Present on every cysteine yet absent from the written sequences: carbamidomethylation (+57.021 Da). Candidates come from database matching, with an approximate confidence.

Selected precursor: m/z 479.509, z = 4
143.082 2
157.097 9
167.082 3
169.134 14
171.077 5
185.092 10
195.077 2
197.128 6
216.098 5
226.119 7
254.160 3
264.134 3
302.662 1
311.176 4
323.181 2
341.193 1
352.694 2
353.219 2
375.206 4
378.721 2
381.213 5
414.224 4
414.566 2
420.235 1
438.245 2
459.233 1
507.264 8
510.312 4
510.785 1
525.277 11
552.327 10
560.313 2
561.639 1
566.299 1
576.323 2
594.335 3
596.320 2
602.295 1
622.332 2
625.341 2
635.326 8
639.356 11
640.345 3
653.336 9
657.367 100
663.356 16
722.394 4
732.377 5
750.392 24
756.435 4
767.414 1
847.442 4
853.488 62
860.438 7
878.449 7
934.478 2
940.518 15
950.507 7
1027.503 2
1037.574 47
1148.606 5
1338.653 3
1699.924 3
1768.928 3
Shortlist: {"GASPRPSPQPSPVPQRKE": "99%"}
Theoretical neutral mass: 1914.0072 Da
Intensity explained: 82%
Taxon: Nematostella vectensis
Precursor neutral mass: 1914.007 Da
Order not shown by the fragments: G1-A2, P4-P6, Q15-E18
Marked peaks:
143.082 2 ?
157.097 9 SP-CO internal
167.082 3 SP-H2O internal
169.134 14 PV-CO internal
171.077 5 ?
185.092 10 SP internal
195.077 2 ?
197.128 6 PV internal
216.098 5 b3
226.119 7 PQ internal
254.160 3 PR internal
264.134 3 ?
302.662 1 ?
311.176 4 ?
323.181 2 SPR-H2O internal
341.193 1 SPR internal
352.694 2 ?
353.219 2 ?
375.206 4 ?
378.721 2 y6^2+
381.213 5 PSPV internal
414.224 4 ?
414.566 2 ?
420.235 1 ?
438.245 2 SPRP internal
459.233 1 ?
507.264 8 ?
510.312 4 PQRK internal
510.785 1 ?
525.277 11 ?
552.327 10 ?
560.313 2 y4
561.639 1 ?
566.299 1 b6
576.323 2 ?
594.335 3 ?
596.320 2 y16^3+
602.295 1 ?
622.332 2 ?
625.341 2 a7
635.326 8 b7-H2O
639.356 11 y5-H2O
640.345 3 y5-NH3
653.336 9 b7
657.367 100 y5
663.356 16 PRPSPQ internal
722.394 4 a8
732.377 5 b8-H2O
750.392 24 b8
756.435 4 y6
767.414 1 ?
847.442 4 ?
853.488 62 y7
860.438 7 b9-H2O
878.449 7 b9
934.478 2 ?
940.518 15 y8
950.507 7 ?
1027.503 2 ?
1037.574 47 y9
1148.606 5 y10-NH3
1338.653 3 ?
1699.924 3 y15
1768.928 3 y16-H2O

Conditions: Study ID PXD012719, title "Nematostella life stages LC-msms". Source species: Nematostella vectensis. The proteins were cleaved with trypsin. Note that the instrument was Q Exactive. Multiply charged fragments may be listed at their singly charged m/z, since the data were charge-deconvoluted.